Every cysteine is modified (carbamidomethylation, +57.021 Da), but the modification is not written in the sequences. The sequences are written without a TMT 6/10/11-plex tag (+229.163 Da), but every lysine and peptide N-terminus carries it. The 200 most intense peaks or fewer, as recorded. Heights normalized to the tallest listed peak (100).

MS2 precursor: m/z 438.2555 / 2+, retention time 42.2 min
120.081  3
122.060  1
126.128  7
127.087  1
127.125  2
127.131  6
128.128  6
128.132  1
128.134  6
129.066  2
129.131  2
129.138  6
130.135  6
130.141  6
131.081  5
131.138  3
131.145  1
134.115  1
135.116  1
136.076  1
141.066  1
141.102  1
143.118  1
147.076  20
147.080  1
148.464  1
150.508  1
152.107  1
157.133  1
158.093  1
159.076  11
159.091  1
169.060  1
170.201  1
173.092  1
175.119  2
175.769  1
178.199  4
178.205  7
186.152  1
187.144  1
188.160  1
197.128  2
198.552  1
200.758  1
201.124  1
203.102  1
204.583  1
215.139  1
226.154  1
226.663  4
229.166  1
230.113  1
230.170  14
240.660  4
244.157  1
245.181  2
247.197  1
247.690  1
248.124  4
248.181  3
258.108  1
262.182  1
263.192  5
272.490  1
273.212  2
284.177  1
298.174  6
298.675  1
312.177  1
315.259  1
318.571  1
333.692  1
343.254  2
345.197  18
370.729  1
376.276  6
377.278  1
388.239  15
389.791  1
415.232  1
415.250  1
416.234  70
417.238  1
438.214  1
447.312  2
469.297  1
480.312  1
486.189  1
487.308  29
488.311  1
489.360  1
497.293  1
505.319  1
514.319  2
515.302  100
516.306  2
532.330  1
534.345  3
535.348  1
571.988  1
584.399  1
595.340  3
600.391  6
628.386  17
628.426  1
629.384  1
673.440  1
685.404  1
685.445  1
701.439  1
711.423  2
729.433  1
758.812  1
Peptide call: DAVITGA 75% or DAVLTGA 15%
These differ only by I and L, which have the same mass.
Annotated peaks (top candidate):
147.08: y2
248.12: y3
345.20: b1
416.23: b2
515.30: b3
628.39: b4
729.43: b5
129.07: y2-H2O
230.11: y3-H2O
497.29: b3-H2O
711.42: b5-H2O
388.24: a2
487.31: a3
600.39: a4
701.44: a5
131.08: int(TG-CO)
141.07: int(TG-H2O)
159.08: int(TG)
187.14: int(IT-CO)
197.13: int(IT-H2O)
215.14: int(IT)
230.17: cleaved tag
126.13: tag reporter
127.13: tag reporter
127.13: tag reporter
128.13: tag reporter
128.13: tag reporter
128.13: tag reporter
129.13: tag reporter
129.14: tag reporter
130.14: tag reporter
130.14: tag reporter
131.14: tag reporter
131.15: tag reporter
417.24: b2 iso1
488.31: a3 iso1
516.31: b3 iso1
629.38: b4 iso1

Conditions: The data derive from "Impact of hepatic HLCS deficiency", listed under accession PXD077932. Organism of origin: Mus musculus. Sample details: run type: fraction series; material: liver; genotype: Hlcs floxed; time: 24 h fasted; tmt mix: eGFP-injected control and iCre-injected Hlcs liver knockout; fraction: 24. Proteolytic enzyme: trypsin. For these measurements the instrument was Orbitrap Fusion Lumos and fragmentation was done by HCD.